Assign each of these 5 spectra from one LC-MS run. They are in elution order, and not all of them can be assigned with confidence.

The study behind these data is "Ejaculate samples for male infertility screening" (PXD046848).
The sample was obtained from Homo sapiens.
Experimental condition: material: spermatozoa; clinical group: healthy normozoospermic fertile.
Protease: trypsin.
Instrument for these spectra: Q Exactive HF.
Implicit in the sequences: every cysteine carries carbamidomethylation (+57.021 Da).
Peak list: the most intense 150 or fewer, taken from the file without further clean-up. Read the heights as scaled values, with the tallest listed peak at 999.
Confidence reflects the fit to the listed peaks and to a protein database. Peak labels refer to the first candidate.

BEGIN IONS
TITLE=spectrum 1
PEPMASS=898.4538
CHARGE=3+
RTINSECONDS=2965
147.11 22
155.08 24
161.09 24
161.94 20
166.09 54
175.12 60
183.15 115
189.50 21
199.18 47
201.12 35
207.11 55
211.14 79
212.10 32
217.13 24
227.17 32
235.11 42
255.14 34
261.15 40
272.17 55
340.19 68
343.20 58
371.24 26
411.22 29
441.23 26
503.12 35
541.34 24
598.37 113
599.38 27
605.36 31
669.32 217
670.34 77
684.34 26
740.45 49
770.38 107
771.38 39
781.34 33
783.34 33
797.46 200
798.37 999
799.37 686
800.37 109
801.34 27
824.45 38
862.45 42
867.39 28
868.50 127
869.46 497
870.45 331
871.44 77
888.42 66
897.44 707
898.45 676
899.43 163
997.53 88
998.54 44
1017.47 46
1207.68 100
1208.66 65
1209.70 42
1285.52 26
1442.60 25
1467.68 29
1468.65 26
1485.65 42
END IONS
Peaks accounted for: 175.12 (y(1) +R) | 272.17 (y(2) +P) | 541.34 (y(5) +GVL) | 598.37 (y(6) +G) | 740.45 (y(8) +AA) | 797.46 (y(9) +G) | 868.50 (y(10) +A) | 997.53 (y(11) +E) | 1207.68 (y(13) +PL) | 235.11 (b(2) +YA) | 1285.52 (b(11)) | 1485.65 (b(13) +VT) | 255.14 (y(2)-NH3) | 1467.68 (b(13)-H2O) | 1468.65 (b(13)-NH3) | 783.34 (b(14)-NH3²⁺) | 207.11 (a(2)) | 340.19 (int. PLE) | 411.22 (int. PLEA) | 441.23 (int. TPLE) | 599.38 (y(6)+i)
Rank 1: YAYSLGEHYNSVTPLEAGAAGGVLPR selected as M+1 (probable, 90%)
Formula: C121H182N32O38
Source protein: OTU domain-containing protein 6A (OTUD6A, Q7L8S5)
Observed mass: 2692.340 Da (M+1 peak)

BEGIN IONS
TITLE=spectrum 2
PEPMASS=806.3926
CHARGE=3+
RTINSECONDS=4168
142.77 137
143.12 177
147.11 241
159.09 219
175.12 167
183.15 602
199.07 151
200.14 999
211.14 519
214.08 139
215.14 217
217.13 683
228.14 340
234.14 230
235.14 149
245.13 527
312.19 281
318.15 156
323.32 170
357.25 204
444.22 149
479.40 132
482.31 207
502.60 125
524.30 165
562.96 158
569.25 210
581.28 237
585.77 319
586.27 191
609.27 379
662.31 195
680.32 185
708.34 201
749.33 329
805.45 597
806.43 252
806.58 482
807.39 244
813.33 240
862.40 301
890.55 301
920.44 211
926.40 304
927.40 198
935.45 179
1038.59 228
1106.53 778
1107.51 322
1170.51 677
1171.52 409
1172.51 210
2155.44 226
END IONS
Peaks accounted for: 147.11 (y(1) +K) | 234.14 (y(2) +S) | 813.33 (y(7)) | 926.40 (y(8) +L) | 1170.51 (y(10) +PF) | 585.77 (y(10)²⁺) | 862.40 (y(15)²⁺) | 228.14 (b(2) +NL) | 749.33 (y(7)-CH4SO) | 1106.53 (y(10)-CH4SO) | 200.14 (a(2)) | 312.19 (int. PIT) | 318.15 (int. PGY) | 609.27 (int. PGYSGF) | 586.27 (y(10)²⁺+i) | 927.40 (y(8)+i) | 1171.52 (y(10)+i)
Rank 1: NLPITPGYSGFVPFLSCQGM(ox)SK selected as M+1 (probable, 85%)
Formula: C109H166N26O32S2
Source protein: Sperm-associated microtubule inner protein 5 (SPMIP5, Q8WW14)
Observed mass: 2416.156 Da (M+1 peak)

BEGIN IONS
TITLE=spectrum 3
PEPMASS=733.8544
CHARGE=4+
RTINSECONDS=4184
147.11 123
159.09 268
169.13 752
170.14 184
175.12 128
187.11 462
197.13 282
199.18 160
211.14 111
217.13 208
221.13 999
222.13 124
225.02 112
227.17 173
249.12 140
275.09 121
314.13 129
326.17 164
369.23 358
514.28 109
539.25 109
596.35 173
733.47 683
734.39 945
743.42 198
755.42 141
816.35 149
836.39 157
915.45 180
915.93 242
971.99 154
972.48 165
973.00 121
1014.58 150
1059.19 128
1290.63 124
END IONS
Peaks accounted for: 175.12 (y(1) +R) | 369.23 (y(3) +PP) | 596.35 (y(5) +NL) | 743.42 (y(6) +F) | 514.28 (y(8)²⁺ +FH) | 836.39 (y(14)²⁺) | 915.45 (y(16)²⁺ +SA) | 971.99 (y(17)²⁺ +L) | 249.12 (b(2) +TF) | 221.13 (a(2)) | 211.14 (int. LP) | 326.17 (int. PVE) | 159.09 (immonium W) | 222.13 (a(2)+i)
Rank 1: TFPVEDNWLSAGSHTFDFHFNLPPR selected as M+1 (probable, 85%)
Formula: C137H187N35O38
Source protein: Arrestin domain-containing protein 5 (ARRDC5, A6NEK1)
Observed mass: 2931.388 Da (M+1 peak)

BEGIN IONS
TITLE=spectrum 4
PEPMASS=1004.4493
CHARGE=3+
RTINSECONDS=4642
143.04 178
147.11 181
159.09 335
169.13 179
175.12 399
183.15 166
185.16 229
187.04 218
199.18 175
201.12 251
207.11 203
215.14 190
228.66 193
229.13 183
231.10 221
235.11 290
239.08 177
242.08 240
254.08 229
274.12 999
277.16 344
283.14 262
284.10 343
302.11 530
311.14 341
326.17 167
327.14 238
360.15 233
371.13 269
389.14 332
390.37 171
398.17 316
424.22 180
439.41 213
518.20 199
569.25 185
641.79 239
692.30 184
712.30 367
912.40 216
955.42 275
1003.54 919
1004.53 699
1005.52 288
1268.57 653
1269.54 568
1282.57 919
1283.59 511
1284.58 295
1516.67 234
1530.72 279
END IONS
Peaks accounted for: 175.12 (y(1) +R) | 569.25 (y(4) +YAC) | 712.30 (y(5) +E(me)) | 955.42 (y(7) +KD) | 1282.57 (y(10) +PTE) | 641.79 (y(10)²⁺) | 692.30 (y(11)²⁺ +T) | 1530.72 (y(12) +F) | 302.11 (b(2) +DW) | 389.14 (b(3) +S) | 284.10 (b(2)-H2O) | 371.13 (b(3)-H2O) | 518.20 (b(4)-H2O) | 274.12 (a(2)) | 207.11 (int. SF-CO) | 231.10 (int. TE) | 235.11 (int. SF) | 277.16 (int. YL) | 283.14 (int. FY-CO) | 311.14 (int. FY) | 398.17 (int. SFY) | 424.22 (int. FYL) | 159.09 (immonium W)
Rank 1: DWSFYLLYYTEFTPTEKDE(me)YACR (outside chance, 30%)
Observed mass: 3010.326 Da

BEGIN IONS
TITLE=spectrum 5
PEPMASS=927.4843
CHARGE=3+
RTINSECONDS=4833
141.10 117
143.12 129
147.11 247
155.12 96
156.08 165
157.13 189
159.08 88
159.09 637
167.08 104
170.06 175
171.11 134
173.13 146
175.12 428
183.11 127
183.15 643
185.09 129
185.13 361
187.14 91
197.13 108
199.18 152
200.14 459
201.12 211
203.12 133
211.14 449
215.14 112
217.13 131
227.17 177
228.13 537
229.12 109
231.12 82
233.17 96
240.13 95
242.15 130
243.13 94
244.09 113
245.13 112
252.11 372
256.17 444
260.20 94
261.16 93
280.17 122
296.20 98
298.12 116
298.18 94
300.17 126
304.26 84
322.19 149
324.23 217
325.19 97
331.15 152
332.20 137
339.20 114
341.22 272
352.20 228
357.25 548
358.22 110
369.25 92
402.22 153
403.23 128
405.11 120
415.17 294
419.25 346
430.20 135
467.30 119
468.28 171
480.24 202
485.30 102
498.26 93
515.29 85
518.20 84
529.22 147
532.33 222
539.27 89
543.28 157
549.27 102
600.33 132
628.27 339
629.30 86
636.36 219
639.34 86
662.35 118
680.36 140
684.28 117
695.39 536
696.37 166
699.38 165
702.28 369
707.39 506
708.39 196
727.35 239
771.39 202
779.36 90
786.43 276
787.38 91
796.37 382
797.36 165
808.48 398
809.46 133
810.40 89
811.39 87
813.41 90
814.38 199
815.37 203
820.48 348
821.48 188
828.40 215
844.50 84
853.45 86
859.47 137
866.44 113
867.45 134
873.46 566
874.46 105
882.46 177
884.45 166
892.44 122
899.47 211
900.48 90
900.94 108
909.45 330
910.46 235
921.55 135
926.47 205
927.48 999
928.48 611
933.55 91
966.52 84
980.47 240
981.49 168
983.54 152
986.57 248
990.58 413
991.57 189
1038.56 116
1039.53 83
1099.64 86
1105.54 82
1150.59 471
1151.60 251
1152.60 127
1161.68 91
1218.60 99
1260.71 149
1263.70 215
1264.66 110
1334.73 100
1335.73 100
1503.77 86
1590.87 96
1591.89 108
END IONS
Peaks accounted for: 175.12 (y(1) +R) | 322.19 (y(2) +F) | 636.36 (y(5) +NSL) | 707.39 (y(6) +A) | 820.48 (y(7) +I) | 933.55 (y(8) +L) | 990.58 (y(9) +G) | 1150.59 (y(10) +C) | 1263.70 (y(11) +L) | 1334.73 (y(12) +A) | 228.13 (b(2) +NL) | 341.22 (b(3) +L) | 828.40 (b(8)) | 402.22 (y(7)-NH3²⁺) | 810.40 (b(8)-H2O) | 811.39 (b(8)-NH3) | 200.14 (a(2)) | 991.57 (y(9)+i) | 1151.60 (y(10)+i) | 1152.60 (y(10)+2i) | 1335.73 (y(12)+i)
Rank 1: NLLEN(deam)GSVYVGLNAALCGLIANSLFR selected as M+1 (probable, 85%)
Formula: C123H199N33O38S
Source protein: Transmembrane protein 126A (TMEM126A, Q9H061)
Observed mass: 2779.431 Da (M+1 peak)